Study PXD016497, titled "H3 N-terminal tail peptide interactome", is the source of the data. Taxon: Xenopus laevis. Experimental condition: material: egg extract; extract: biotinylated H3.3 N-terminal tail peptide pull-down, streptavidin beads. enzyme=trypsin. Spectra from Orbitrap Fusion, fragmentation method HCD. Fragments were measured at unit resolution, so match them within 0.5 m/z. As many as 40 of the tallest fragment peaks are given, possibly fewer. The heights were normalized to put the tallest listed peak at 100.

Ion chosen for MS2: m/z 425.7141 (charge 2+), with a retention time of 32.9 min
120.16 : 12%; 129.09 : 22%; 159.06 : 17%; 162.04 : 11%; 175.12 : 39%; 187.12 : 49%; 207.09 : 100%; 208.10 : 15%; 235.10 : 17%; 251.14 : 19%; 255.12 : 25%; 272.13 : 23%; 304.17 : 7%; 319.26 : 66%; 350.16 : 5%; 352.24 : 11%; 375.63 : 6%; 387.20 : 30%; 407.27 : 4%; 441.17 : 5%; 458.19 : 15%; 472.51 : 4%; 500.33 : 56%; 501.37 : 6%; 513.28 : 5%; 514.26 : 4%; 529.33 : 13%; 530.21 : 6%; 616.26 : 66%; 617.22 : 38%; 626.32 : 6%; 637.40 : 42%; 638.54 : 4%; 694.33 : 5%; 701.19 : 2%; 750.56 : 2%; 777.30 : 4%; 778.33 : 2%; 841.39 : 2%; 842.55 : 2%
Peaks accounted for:
* 120.16 = immonium F
* 159.06 = immonium W
* 175.12 = y1
* 207.09 = a2
* 235.10 = b2
* 255.12 = y2-NH3
* 272.13 = y2
* 304.17 = b3-H2O
* 441.17 = y3-NH3
* 458.19 = y3
* 529.33 = y4
* 530.21 = y4+i
* 616.26 = y5
Sequences that fit:
1. SFSAWPR - high
Calculated mass: 849.4133 Da | Bond coverage: 5 of 6